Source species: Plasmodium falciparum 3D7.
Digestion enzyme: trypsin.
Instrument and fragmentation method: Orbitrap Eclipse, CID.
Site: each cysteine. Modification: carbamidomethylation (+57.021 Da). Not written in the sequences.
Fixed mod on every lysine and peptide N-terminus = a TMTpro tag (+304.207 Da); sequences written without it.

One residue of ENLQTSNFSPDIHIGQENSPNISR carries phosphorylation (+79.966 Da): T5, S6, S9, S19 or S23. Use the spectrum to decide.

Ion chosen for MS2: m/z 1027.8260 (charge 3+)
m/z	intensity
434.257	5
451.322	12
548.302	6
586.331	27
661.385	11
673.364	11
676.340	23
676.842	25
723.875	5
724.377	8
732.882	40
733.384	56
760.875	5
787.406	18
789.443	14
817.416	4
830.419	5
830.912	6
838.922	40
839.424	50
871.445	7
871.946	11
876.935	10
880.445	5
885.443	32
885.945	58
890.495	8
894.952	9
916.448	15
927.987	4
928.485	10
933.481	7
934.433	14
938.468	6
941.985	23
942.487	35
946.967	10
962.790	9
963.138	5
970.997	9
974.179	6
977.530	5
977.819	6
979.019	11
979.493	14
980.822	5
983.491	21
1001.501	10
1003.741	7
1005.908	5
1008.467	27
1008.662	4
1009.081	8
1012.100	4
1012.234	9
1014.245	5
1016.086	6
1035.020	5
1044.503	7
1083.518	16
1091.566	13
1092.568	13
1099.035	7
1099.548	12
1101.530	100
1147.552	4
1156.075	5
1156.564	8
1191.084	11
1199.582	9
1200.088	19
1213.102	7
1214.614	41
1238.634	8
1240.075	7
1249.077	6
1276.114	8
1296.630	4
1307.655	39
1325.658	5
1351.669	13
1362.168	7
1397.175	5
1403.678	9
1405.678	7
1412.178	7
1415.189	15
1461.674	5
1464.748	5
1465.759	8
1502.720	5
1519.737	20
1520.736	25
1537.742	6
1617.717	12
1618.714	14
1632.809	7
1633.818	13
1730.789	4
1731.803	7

The site that agrees with b6 at 977.530, b7 at 1091.566 and b8 at 1238.634 is S9 and not S6. The site that agrees with b5 at 890.495, b7 at 1091.566 and b8 at 1238.634 is S9 and not T5. Ion(s) y15^2 at 838.922, y10 at 1101.530 and y11 at 1214.614: match for S9, no match for S19. Site = S9; peptide = ENLQTSNFS[Phospho]PDIHIGQENSPNISR.

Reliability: firm, 99%
Peak annotations: 434.257 b1 | 548.302 b2 | 586.331 y5 | 661.385 b3 | 673.364 y6 | 676.340 y12^2 | 676.842 y12^2+i | 723.875 y13-H2O^2 | 724.377 y13-H2O^2+i | 732.882 y13^2 | 733.384 y13^2+i | 787.406 y7 | 789.443 b4 | 838.922 y15^2 | 839.424 y15^2+i | 885.443 b13-H3PO4^2 | 885.945 b13-H3PO4^2+i | 890.495 b5 | 916.448 y8 | 934.433 b13^2 | 941.985 b14-H3PO4^2 | 942.487 b14-H3PO4^2+i | 946.967 y17-H3PO4^2 | 977.530 b6 | 1044.503 y9 | 1083.518 b16^2 | 1091.566 b7 | 1092.568 b7+i | 1101.530 y10 | 1156.075 b18-H3PO4^2 | 1199.582 b19-H3PO4^2 | 1200.088 b19-H3PO4^2+i | 1214.614 y11 | 1238.634 b8 | 1307.655 b9-H3PO4 | 1351.669 y12 | 1464.748 y13 | 1465.759 y13+i | 1519.737 b11-H3PO4 | 1520.736 b11-H3PO4+i | 1617.717 b11 | 1618.714 b11+i | 1632.809 b12-H3PO4 | 1633.818 b12-H3PO4+i | 1730.789 b12 | 1731.803 b12+i